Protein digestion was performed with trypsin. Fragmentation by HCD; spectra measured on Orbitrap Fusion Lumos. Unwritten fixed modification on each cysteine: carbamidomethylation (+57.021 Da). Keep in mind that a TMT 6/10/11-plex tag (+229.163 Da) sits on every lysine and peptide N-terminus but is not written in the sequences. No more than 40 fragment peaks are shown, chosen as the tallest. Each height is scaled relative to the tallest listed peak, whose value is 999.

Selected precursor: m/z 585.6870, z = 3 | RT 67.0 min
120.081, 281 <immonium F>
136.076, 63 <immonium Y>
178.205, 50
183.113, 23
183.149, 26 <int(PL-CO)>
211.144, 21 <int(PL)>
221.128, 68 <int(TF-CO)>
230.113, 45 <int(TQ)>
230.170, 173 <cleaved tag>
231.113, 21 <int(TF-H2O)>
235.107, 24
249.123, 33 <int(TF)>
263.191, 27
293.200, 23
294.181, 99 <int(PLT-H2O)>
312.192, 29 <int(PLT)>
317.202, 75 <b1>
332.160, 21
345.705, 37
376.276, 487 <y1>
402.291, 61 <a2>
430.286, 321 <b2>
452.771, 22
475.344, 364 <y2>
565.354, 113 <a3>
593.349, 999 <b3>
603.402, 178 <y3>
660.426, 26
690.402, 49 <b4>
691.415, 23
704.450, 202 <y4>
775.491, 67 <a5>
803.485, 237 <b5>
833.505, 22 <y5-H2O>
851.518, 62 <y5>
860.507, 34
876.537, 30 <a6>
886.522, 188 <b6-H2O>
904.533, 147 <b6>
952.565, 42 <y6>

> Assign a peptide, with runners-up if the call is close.
SLYPLTFTQVK (confidence 99%)

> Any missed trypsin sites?
The peptide contains none.

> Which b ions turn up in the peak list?
b1, b2, b3, b4, b5 and b6.

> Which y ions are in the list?
y1, y2, y3, y4, y5 and y6.

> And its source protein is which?
Beta-galactosidase (Glb1, P23780), residues 401 to 411 (shared; other genes: 2).